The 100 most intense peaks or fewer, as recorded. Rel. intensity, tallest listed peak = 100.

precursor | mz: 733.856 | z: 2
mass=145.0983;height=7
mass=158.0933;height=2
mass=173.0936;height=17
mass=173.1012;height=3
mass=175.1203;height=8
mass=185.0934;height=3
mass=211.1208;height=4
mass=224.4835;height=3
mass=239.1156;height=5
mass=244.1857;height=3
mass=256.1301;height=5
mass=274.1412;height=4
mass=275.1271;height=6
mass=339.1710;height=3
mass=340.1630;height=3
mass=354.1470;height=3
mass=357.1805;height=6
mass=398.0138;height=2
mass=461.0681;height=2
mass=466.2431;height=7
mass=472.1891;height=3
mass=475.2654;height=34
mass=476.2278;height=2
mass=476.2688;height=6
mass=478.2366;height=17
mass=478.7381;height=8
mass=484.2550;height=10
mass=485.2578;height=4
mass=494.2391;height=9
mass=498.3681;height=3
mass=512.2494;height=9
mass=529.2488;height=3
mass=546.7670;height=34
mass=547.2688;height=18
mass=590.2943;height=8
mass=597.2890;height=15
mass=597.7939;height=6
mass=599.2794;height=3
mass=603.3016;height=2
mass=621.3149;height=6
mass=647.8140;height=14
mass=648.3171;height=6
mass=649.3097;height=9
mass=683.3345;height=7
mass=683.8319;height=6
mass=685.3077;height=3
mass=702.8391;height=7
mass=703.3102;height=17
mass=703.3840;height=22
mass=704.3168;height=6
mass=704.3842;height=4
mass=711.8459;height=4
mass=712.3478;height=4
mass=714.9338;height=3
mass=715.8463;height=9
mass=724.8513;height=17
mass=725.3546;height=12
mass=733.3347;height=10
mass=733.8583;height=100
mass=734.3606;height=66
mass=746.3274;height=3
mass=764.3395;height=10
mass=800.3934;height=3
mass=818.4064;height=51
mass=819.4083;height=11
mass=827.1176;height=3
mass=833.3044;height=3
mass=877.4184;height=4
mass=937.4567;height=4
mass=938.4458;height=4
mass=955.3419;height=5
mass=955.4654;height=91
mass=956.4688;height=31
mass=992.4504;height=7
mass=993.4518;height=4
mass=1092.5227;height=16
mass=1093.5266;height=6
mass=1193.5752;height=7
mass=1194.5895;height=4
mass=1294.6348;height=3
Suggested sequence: TATTHHDLDTQAR - 99%
Mods: none; Chemical formula: C59H95N21O23; Matched intensity: 86%; Cleavages seen: 10 of 12; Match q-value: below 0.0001; Organism: Trichoplusia ni; Order taken from the database: T10-A12
Matched peaks: precursor^2 (733.8583), y8 (955.4654), precursor^2 13C (734.3606), y7 (818.4064), y4 (475.2654), y9^2 (546.7670), y8 13C (956.4688), y6 (703.3840), y9^2 13C (547.2688), precursor-H2O^2 (724.8513), b2 (173.0936), y8^2 (478.2366), y9 (1092.5227), y10^2 (597.2890), y11^2 (647.8140), precursor-H2O^2 13C (725.3546), y7 13C (819.4083), a5 (484.2550), b7 (764.3395), b6 (649.3097), b5 (512.2494), b5-H2O (494.2391), y1 (175.1203), y8^2 13C (478.7381), y5 (590.2943), b9 (992.4504), y10 (1193.5752), y12^2 (683.3345), a2 (145.0983), y10^2 13C (597.7939), y11^2 13C (648.3171), int(HH) (275.1271), a6 (621.3149), y4 13C (476.2688), b4-H2O (357.1805), y9 13C (1093.5266), y12^2 13C (683.8319), b3-H2O (256.1301), int(TH) (239.1156), b8 (877.4184), y8-NH3 (938.4458), b3 (274.1412), b9 13C (993.4518), y8-H2O (937.4567), int(TH-CO) (211.1208), y6 13C (704.3842), a5 13C (485.2578), int(TTH) (340.1630), y7-H2O (800.3934), b7-H2O (746.3274), y1-NH3 (158.0933)

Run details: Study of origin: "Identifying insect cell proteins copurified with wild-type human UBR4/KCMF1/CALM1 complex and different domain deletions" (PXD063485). Sample: Trichoplusia ni. Experimental condition: strain: High Five cells; material: purified recombinant human UBR4/KCMF1/CALM1 complex with copurified insect proteins; extract: HisTrap affinity and size-exclusion purification. Proteins were digested with trypsin. Spectra from Orbitrap Exploris 480, fragmentation method HCD.